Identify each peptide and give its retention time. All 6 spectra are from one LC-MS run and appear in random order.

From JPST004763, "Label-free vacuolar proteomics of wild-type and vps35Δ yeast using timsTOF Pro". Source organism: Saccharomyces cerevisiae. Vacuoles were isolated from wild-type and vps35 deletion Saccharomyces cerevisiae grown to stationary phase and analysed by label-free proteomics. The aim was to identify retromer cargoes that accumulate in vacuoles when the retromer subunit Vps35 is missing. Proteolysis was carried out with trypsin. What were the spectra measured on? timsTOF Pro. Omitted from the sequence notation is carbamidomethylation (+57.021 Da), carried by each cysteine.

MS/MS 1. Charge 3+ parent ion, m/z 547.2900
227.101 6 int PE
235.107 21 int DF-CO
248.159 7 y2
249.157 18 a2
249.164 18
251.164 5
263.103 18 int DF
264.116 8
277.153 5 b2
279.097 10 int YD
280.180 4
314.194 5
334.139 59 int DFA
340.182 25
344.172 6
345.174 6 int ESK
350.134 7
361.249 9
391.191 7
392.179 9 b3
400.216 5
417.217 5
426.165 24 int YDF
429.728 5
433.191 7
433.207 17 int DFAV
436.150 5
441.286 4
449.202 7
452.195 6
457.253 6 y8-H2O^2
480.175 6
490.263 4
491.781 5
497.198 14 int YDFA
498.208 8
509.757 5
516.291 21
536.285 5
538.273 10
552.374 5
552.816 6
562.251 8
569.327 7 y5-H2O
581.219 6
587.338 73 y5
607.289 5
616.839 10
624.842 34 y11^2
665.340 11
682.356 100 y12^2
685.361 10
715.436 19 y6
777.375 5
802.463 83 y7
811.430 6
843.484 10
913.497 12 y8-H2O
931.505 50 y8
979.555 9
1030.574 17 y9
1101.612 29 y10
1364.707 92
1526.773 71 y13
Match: LYDFAVESKPEITK
Confidence: 0.99
RT (min): 15.3

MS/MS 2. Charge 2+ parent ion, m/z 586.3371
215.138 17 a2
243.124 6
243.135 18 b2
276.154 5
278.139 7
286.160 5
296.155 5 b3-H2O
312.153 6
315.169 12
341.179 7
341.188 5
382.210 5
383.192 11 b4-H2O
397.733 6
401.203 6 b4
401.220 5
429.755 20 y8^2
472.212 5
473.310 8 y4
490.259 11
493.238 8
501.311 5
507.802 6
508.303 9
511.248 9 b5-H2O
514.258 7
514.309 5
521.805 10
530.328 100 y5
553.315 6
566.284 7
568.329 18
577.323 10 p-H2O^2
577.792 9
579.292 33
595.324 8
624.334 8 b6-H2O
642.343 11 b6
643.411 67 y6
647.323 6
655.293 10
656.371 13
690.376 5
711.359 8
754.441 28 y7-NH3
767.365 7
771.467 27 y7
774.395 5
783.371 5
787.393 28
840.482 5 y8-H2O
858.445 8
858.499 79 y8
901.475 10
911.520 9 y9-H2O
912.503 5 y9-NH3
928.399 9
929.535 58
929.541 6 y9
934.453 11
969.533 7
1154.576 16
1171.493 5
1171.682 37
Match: ELASQIGQVVK
Confidence: 0.99
RT (min): 14.6

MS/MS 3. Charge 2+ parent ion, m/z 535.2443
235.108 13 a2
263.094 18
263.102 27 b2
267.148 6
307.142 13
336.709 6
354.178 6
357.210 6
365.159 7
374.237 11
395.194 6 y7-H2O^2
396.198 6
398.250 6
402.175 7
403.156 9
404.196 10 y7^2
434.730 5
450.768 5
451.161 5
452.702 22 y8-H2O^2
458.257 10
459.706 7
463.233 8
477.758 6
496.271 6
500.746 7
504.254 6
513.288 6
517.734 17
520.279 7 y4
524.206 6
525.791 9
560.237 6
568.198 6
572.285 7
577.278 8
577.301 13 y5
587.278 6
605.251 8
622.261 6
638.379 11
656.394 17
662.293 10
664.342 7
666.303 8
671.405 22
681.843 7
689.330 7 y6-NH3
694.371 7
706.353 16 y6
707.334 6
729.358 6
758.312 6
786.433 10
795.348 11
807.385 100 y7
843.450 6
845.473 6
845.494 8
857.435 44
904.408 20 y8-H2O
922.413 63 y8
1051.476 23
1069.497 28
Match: FDTEGMIEK
Confidence: 0.99
RT (min): 13.1

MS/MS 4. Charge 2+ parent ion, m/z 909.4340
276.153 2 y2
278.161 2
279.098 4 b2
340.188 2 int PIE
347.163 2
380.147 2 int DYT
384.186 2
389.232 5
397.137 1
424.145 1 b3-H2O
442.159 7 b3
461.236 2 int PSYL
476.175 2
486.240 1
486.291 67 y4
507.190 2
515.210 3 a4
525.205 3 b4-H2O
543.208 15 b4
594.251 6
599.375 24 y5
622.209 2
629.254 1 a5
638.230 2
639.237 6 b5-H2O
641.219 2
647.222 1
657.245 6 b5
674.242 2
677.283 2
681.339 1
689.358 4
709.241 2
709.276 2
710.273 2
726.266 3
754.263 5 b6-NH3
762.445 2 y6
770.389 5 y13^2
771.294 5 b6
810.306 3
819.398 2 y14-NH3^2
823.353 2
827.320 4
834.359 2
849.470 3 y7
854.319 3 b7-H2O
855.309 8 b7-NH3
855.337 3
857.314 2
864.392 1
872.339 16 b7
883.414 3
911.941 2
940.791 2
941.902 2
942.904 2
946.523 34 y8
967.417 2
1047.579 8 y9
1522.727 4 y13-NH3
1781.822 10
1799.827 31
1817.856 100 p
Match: YDYTNNTPSYLPIEK
Confidence: 0.99
RT (min): 16.9

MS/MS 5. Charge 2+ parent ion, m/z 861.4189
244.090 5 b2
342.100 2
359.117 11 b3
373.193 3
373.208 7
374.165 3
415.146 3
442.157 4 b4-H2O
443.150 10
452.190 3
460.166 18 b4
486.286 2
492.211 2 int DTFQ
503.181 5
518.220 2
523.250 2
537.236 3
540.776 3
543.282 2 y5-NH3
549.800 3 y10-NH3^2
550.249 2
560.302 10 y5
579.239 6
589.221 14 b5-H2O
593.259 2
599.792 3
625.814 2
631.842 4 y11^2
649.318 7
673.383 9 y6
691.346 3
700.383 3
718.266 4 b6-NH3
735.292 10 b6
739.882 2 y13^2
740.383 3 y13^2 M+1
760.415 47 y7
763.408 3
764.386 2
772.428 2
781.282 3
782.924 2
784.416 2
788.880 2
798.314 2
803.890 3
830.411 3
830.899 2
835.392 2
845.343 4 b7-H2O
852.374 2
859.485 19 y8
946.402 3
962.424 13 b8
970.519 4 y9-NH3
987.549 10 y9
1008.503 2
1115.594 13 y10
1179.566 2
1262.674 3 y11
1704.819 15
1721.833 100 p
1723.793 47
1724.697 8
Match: NEDTFQQVSLNDIAK
Confidence: 0.99
RT (min): 17.3

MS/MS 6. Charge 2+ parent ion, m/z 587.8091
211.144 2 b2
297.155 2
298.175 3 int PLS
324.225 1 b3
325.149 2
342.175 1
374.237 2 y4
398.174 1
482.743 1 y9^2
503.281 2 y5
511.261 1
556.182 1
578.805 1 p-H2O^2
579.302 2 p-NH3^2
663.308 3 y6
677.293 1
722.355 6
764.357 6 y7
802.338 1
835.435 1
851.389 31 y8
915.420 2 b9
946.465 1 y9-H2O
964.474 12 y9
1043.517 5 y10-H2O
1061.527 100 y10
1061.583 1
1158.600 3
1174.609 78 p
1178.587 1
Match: IPLSTCEGGLK
Confidence: 0.99
RT (min): 12.8